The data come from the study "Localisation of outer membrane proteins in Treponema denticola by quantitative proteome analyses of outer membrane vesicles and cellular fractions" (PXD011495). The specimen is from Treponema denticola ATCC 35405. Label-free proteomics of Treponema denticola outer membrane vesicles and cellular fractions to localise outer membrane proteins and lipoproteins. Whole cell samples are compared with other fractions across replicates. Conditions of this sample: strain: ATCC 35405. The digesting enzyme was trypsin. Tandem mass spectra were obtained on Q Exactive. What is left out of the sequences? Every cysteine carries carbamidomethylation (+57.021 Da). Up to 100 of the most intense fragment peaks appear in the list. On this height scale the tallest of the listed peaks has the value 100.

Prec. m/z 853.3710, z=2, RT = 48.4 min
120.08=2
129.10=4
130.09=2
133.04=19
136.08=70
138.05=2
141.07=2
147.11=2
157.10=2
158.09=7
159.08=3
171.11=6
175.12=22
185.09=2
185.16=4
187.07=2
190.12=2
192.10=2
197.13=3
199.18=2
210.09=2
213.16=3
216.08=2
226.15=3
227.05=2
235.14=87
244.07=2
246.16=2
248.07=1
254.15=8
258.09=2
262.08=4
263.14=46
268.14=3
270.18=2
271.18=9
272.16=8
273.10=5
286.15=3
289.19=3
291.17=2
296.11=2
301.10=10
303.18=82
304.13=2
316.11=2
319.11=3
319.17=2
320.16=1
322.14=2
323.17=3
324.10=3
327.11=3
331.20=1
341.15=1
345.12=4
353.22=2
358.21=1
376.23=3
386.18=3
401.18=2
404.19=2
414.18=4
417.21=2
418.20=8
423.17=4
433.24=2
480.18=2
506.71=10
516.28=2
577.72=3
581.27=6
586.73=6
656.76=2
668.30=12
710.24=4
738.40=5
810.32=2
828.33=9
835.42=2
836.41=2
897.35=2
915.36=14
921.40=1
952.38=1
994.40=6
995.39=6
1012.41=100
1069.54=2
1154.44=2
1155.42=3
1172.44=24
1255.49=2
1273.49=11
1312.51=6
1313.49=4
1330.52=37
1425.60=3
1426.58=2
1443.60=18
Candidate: YVLGTCPSCSYDGAR (confidence 0.99)
Formula: C71H108N20O25S2 | Protein: Methionine--tRNA ligase (metG, Q73NT9) | Neutral mass: 1704.727 Da | Order not fixed by the main ion series: Y1-V2
Ion assignments:
133.04 immonium C(cam)
136.08 immonium Y
141.07 int GT-H2O
157.10 int PS-CO
158.09 y1-NH3
159.08 int GT
171.11 int LG
175.12 y1
185.09 int PS
185.16 int VL-CO
213.16 int VL
235.14 a2
244.07 int TC-H2O
246.16 y2
248.07 int SC
254.15 int LGT-H2O
258.09 int CP
262.08 int TC
263.14 b2
270.18 int VLG
272.16 int LGT
286.15 y3-NH3
301.10 int GTC-H2O
303.18 y3
319.11 int GTC
327.11 int CPS-H2O
345.12 int CPS
358.21 b3-H2O
376.23 b3
401.18 y4-NH3
418.20 y4
433.24 b4
506.71 y9^2+
516.28 b5-H2O
577.72 y10-H2O^2+
581.27 y5
586.73 y10^2+
656.76 y12-H2O^2+
668.30 y6
710.24 int PSCSYD
810.32 y7-H2O
828.33 y7
897.35 y8-H2O
915.36 y8
994.40 y9-H2O
995.39 y9-NH3
1012.41 y9
1154.44 y10-H2O
1155.42 y10-NH3
1172.44 y10
1255.49 y11-H2O
1273.49 y11
1312.51 y12-H2O
1313.49 y12-NH3
1330.52 y12
1425.60 y13-H2O
1426.58 y13-NH3
1443.60 y13